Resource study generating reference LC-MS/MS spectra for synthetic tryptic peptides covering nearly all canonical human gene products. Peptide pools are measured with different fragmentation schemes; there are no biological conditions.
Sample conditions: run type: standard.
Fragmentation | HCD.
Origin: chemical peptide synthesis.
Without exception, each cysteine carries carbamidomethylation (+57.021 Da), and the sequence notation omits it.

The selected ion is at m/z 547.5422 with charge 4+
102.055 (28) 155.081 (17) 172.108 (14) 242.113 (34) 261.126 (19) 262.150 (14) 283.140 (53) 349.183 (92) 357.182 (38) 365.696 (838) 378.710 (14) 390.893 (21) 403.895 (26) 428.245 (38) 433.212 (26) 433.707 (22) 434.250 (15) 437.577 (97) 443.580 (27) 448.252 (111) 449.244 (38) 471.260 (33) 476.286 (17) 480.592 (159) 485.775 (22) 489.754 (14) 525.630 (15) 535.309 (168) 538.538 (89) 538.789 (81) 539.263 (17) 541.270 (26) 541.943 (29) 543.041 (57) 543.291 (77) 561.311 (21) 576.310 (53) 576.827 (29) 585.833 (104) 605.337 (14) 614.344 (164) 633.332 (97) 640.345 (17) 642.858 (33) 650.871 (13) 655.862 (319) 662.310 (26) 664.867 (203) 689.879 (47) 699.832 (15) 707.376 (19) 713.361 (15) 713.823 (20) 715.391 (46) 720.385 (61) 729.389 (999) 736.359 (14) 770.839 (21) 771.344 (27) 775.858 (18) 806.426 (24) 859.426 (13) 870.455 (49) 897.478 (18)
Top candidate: RRSIQDLTVTGTEPGQVSSR
P(correct): 0.99
Elemental formula: C89H155N31O33; Explained intensity: 77%; Measured neutral mass: 2186.140 Da; Residues the ladder does not order: R1-D6, L7-T8, S19-R20
Marked peaks: 262.150: y2, 349.183: y3, 448.252: y4, 576.310: y5, 633.332: y6, 365.696: y7(2+), 859.426: y8, 378.710: b6(2+), 485.775: b8(2+), 535.309: b9(2+), 585.833: b10(2+), 390.893: b10(3+), 614.344: b11(2+), 664.867: b12(2+), 443.580: b12(3+), 729.389: b13(2+), 806.426: b15(2+), 870.455: b16(2+), 713.361: y7-17, 357.182: y7-17(2+), 707.376: y14-18(2+), 576.827: b10-18(2+), 605.337: b11-18(2+), 655.862: b12-18(2+), 720.385: b13-18(2+), 543.041: parent-18(4+), 543.291: parent-17(4+), 155.081: PG internal, 283.140: PGQ internal, 102.055: Imm-E